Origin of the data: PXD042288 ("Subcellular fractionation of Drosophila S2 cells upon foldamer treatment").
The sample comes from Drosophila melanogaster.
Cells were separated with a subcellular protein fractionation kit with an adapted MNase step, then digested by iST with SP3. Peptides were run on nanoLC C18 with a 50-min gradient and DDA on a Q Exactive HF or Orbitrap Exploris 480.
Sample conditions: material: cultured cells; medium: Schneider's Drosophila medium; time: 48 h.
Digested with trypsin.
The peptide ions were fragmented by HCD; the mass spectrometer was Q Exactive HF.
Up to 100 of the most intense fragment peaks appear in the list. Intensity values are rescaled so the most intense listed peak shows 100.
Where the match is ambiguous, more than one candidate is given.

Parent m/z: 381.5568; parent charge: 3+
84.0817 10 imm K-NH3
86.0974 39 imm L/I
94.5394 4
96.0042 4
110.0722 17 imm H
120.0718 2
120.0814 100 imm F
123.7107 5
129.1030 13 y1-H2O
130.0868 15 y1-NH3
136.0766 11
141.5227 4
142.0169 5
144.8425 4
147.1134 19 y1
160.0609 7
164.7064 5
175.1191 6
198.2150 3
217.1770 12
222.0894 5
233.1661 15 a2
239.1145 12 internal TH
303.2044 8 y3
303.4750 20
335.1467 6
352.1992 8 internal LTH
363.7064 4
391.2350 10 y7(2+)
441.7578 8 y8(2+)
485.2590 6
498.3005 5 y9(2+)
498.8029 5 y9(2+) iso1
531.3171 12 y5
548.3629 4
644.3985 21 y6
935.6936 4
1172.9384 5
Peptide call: FLTHLVEGVK (0.99)
Mods: none
Formula: C54H87N13O14
Monoisotopic mass: 1141.6495 Da
Bond coverage: 7 of 9
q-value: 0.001
Protein's organism: Drosophila melanogaster
Neutral mass: 1141.649 Da
Stretches of unproven order: V6-E7, G8-V9